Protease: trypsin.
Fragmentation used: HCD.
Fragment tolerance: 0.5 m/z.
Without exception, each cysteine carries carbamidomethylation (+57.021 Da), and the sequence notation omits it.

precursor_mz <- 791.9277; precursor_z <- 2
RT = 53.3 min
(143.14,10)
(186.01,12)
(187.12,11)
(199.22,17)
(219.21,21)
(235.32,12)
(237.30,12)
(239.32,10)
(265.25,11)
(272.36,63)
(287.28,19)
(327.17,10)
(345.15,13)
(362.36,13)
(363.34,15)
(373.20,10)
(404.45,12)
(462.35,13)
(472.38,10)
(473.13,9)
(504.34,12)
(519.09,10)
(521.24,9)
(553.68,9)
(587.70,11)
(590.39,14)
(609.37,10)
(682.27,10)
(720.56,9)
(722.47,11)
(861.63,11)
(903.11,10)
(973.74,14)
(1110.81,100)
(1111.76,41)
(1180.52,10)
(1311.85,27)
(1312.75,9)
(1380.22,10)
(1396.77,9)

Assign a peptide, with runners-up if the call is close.
  SVTGKPIYFAGVSEK - 99%

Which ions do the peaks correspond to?
327.17	b4-18
345.15	b4
363.34	y3
462.35	y4
590.39	y6
1110.81	y10
1111.76	y10+i
1396.77	y13

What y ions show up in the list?
y3, y4, y6, y10 and y13.

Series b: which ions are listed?
b4.

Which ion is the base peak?
The identity of the m/z 1110.81 peak is y10: the last 10 residues (PIYFAGVSEK), charge 1+.